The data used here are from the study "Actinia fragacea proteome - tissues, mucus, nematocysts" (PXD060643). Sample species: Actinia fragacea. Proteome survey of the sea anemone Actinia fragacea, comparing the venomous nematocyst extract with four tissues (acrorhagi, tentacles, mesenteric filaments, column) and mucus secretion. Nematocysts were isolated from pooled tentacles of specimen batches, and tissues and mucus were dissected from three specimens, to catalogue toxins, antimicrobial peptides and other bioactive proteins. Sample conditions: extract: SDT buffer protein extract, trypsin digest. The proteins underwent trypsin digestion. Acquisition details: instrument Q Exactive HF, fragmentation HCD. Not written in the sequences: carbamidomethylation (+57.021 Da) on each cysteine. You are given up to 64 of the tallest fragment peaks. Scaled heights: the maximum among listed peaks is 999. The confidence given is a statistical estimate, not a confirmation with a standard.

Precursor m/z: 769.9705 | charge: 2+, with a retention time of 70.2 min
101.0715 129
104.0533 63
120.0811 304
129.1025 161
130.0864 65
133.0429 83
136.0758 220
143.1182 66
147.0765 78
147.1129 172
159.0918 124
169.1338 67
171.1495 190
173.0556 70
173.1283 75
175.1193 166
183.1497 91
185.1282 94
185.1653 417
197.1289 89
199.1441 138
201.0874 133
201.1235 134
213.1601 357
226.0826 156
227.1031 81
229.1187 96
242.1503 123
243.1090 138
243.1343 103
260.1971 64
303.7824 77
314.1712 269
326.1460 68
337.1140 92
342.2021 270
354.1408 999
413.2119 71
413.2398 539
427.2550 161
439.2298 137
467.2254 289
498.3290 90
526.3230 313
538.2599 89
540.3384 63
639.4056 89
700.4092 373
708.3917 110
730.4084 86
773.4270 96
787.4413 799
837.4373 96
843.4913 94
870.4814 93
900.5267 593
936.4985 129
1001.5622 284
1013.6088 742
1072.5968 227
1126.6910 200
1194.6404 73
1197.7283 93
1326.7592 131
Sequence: VIEAIILSGGNAILR
Match probability: 0.99
Chemical formula: C69H123N19O20; Monoisotopic mass: 1537.9192 Da; Matched intensity: 52%; Backbone bonds with an ion: 8 of 14; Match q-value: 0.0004; Residues whose order the peaks leave open: V1-I2, G9-L14
Ions assigned: 787.44 y8; 1013.61 y10; 900.53 y9; 413.24 b4; 185.17 a2; 700.41 y7; 213.16 b2; 526.32 b5; 342.20 b3; 314.17 internal-IEA; 1126.69 y11; 175.12 y1; 427.26 internal-IEAI; 243.11 internal-GNA; 201.12 internal-LS; 201.09 internal-EA; 1326.76 y13; 243.13 internal-IE; 185.13 internal-AI; 1197.73 y12; 498.33 a5; 639.41 b6; 173.13 internal-LS-CO